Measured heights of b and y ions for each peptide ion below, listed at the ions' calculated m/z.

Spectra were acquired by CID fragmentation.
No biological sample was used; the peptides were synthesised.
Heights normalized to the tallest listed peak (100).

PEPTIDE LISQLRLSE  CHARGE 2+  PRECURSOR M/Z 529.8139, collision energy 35
227.175 18 b2+
235.092 6 y2+
314.207 3 b3+
348.177 4 y3+
412.771 4 b7++
416.730 14 y7++
442.266 8 b4+
456.287 12 b8++
473.272 4 y8++
504.278 15 y4+
555.350 5 b5+
617.362 14 y5+
711.451 14 b6+
745.420 7 y6+
824.535 14 b7+
832.452 100 y7+
911.567 13 b8+
945.536 2 y8+

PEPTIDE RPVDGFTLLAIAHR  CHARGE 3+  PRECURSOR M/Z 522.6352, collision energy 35
175.119 5 y1+
248.653 4 y4++
284.172 8 y5++
312.178 17 y2+
340.714 14 y6++
383.215 50 y3+
387.201 9 b7++
397.256 6 y7++
443.743 28 b8++
447.780 5 y8++
468.257 5 b4+
496.299 71 y4+
500.285 60 b9++
535.803 41 b10++
549.825 6 y10++
567.336 100 y5+
592.345 10 b11++
627.864 5 b12++
672.346 10 b6+
680.420 39 y6+
696.393 15 b13++
705.399 12 y13++
773.394 26 b7+
793.504 6 y7+
886.478 53 b8+
894.552 1 y8+
999.562 8 b9+
1070.599 13 b10+
1254.720 1 b12+

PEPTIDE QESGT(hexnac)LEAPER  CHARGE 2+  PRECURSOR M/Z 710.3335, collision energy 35
258.108 8 b2+
345.140 2 b3+
401.214 71 y3+
402.162 10 b4+
472.251 100 y4+
581.783 21 y9++
601.294 51 y5+
714.378 19 y6+
948.416 6 b7+
1018.505 2 y7+
1019.453 4 b8+
1075.527 5 y8+
1162.559 23 y9+
1245.548 1 b10+

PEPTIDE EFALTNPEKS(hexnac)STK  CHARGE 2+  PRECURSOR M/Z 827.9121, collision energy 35
248.160 4 y2+
277.118 15 b2+
335.193 14 y3+
348.155 63 b3+
441.724 9 y6++
461.239 24 b4+
515.764 3 b9++
547.272 2 y8++
562.287 23 b5+
597.796 6 y9++
625.304 27 y4+
654.338 25 y10++
660.820 7 b10++
676.330 51 b6+
689.857 22 y11++
704.336 55 b11++
753.399 53 y5+
754.859 21 b12++
763.391 62 y12++
773.383 6 b7+
882.441 2 y6+
902.425 53 b8+
979.494 100 y7+
1030.520 27 b9+
1093.537 49 y8+
1194.585 57 y9+
1307.669 6 y10+
1320.632 2 b10+
1378.706 4 y11+
1508.712 11 b12+

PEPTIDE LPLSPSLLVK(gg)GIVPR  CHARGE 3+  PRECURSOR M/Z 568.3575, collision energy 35
175.119 4 y1+
211.144 9 b2+
242.666 7 y4++
271.176 2 y5++
272.172 42 y2+
324.228 5 b3+
371.240 33 y3+
392.245 54 y6++
411.260 11 b4+
441.780 44 y7++
484.324 17 y4+
498.322 11 y8++
508.313 2 b5+
541.346 100 y5+
554.864 6 y9++
581.863 4 b10++
595.345 5 b6+
598.380 2 y10++
610.374 2 b11++
646.906 17 y11++
666.916 5 b12++
690.422 25 y12++
708.429 38 b7+
716.450 6 b13++
746.964 31 y13++
764.977 2 b14++
783.484 23 y6+
795.490 16 y14++
821.513 35 b8+
882.552 5 y7+
920.582 35 b9+
1108.720 1 y9+

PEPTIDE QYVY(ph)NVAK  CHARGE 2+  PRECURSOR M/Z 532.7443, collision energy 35
218.150 6 y2+
292.129 5 b2+
317.218 5 y3+
387.183 100 y6++
391.198 3 b3+
431.261 11 y4+
468.715 2 y7++
674.291 51 y5+
773.359 20 y6+
918.376 2 b7+

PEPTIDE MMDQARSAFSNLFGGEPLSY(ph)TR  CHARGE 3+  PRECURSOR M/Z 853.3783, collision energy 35
276.167 2 y2+
378.115 1 b3+
408.686 14 y6++
446.194 1 b8++
473.208 2 y7++
501.718 1 y8++
506.174 2 b4+
519.196 7 y3+
519.728 4 b9++
530.229 4 y9++
563.244 1 b10++
577.211 2 b5+
603.763 14 y10++
606.228 15 y4+
620.266 10 b11++
660.305 5 y11++
676.808 31 b12++
717.327 5 y12++
719.312 11 y5+
733.312 10 b6+
750.342 16 b13++
760.843 6 y13++
778.853 8 b14++
807.364 8 b15++
816.365 100 y6+
820.344 37 b7+
834.377 9 y14++
869.895 1 y15++
871.885 8 b16++
891.381 7 b8+
913.411 2 y16++
920.411 2 b17++
945.408 2 y7+
976.953 5 b18++
991.462 4 y17++
1002.429 19 y8+
1020.469 6 b19++
1026.981 2 y18++
1038.450 8 b9+
1059.451 47 y9+
1091.010 3 y19++
1125.482 4 b10+
1141.984 2 b20++
1148.523 7 y20++
1192.508 2 b21++
1206.519 22 y10+
1239.525 3 b11+
1319.603 1 y11+
1352.609 8 b12+
1499.677 2 b13+
1742.762 3 b16+

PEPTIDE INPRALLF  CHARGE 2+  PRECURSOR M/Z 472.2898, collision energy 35
166.086 24 y1+
228.134 35 b2+
276.666 2 b5++
279.170 11 y2+
325.187 1 b3+
333.208 4 b6++
358.726 9 y6++
389.750 29 b7++
392.254 2 y3+
415.748 7 y7++
463.292 56 y4+
552.325 3 b5+
665.409 23 b6+
716.445 100 y6+
778.493 33 b7+
830.488 3 y7+

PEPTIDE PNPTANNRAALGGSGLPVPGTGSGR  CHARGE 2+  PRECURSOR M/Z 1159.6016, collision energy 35
376.194 3 y4+
410.203 2 b4+
477.242 3 y5+
534.263 3 y6+
571.302 26 y13++
595.283 5 b6+
631.316 60 y7+
661.334 1 b14++
691.873 3 y16++
709.326 2 b7+
730.384 4 y8+
805.442 4 y18++
827.437 50 y9+
844.447 5 b18++
862.464 6 y19++
865.427 14 b8+
892.974 6 b19++
919.485 13 y20++
921.484 1 b20++
936.465 5 b9+
940.521 13 y10+
955.004 13 y21++
972.008 1 b21++
997.543 19 y11+
1007.502 9 b10+
1044.035 7 b23++
1054.054 29 y23++
1072.546 2 b24++
1084.575 12 y12+
1111.075 16 y24++
1120.586 12 b11+
1141.596 100 y13+
1177.607 5 b12+
1198.617 28 y14+
1234.629 9 b13+
1311.702 22 y15+
1321.661 4 b14+
1378.682 10 b15+
1382.739 22 y16+
1453.776 31 y17+
1491.766 32 b16+
1588.819 3 b17+
1609.877 1 y18+
1687.887 46 b18+
1784.940 1 b19+
1841.962 4 b20+

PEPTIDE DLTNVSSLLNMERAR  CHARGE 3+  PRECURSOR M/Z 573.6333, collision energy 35
201.632 16 y3++
229.118 11 b2+
330.166 4 b3+
388.695 3 y6++
444.209 1 b4+
445.237 4 y7++
531.300 3 y4+
543.277 13 b5+
545.295 16 y9++
588.811 51 y10++
630.309 3 b6+
638.346 16 y11++
662.340 1 y5+
695.367 47 y12++
737.372 9 b13++
745.891 100 y13++
772.891 3 b14++

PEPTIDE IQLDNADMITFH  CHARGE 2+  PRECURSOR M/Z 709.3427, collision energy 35
242.150 22 b2+
303.145 3 y2+
355.234 8 b3+
404.193 25 y3+
470.261 4 b4+
517.277 14 y4+
584.304 3 b5+
588.771 5 y10++
648.317 12 y5+
652.801 14 y11++
655.341 5 b6+
763.344 25 y6+
770.368 5 b7+
834.381 13 y7+
901.408 5 b8+
948.424 18 y8+
1014.492 12 b9+
1063.451 40 y9+
1115.540 2 b10+
1176.535 100 y10+
1262.609 2 b11+

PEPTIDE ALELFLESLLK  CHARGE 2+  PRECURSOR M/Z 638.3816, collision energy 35
185.128 7 b2+
260.197 25 y2+
314.171 29 b3+
351.723 3 y6++
373.281 52 y3+
425.258 2 y7++
427.255 31 b4+
460.313 67 y4+
481.800 4 y8++
546.321 37 y9++
574.324 45 b5+
589.356 62 y5+
602.863 11 y10++
687.408 40 b6+
702.440 61 y6+
816.450 51 b7+
849.508 100 y7+
903.482 48 b8+
962.592 59 y8+
1016.566 37 b9+
1091.635 40 y9+
1129.650 35 b10+

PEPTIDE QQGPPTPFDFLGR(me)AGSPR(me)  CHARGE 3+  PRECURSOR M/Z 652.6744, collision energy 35
257.124 3 b2+
314.146 1 b3+
336.201 1 y6++
364.712 7 y7++
373.219 1 y3+
421.254 2 y8++
430.241 4 y4+
494.788 24 y9++
501.278 2 y5+
552.301 4 y10++
609.299 2 b6+
625.836 1 y11++
674.362 100 y12++
724.886 12 y13++
773.412 48 y14++
821.939 28 y15++
841.500 2 y8+
850.449 84 y16++